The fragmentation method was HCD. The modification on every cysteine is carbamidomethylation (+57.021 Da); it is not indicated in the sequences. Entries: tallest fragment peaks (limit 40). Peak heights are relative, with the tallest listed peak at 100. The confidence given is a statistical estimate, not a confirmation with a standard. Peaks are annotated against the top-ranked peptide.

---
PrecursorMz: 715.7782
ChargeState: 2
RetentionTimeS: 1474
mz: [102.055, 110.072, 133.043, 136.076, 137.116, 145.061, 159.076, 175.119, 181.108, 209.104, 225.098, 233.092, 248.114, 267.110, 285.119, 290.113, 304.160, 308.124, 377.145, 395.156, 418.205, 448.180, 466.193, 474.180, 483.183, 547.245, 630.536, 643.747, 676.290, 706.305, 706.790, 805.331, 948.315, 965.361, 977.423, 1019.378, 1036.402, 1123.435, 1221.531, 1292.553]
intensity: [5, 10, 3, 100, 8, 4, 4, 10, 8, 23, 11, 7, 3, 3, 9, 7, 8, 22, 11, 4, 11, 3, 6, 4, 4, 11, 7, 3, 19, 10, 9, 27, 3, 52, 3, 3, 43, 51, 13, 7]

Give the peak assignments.
y1 +R = 175.119, y2 +E = 304.160, y3 +N = 418.205, y4 +E = 547.245, y5 +E = 676.290, y6 +E = 805.331, y7 +C = 965.361, y7²⁺ = 483.183, y8 +A = 1036.402, y9 +S = 1123.435, y10²⁺ +Y = 643.747, b2 +SG = 145.061, b3 +Y = 308.124, b4 +S = 395.156, b5 +A = 466.193, y7-H2O²⁺ = 474.180, y8-NH3 = 1019.378, b3-H2O = 290.113, b4-H2O = 377.145, b5-H2O = 448.180, int(SA) = 159.076, imm E = 102.055, imm C(cam) = 133.043, imm Y = 136.076

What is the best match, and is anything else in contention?
SGYSACEEENER
Confidence: very strong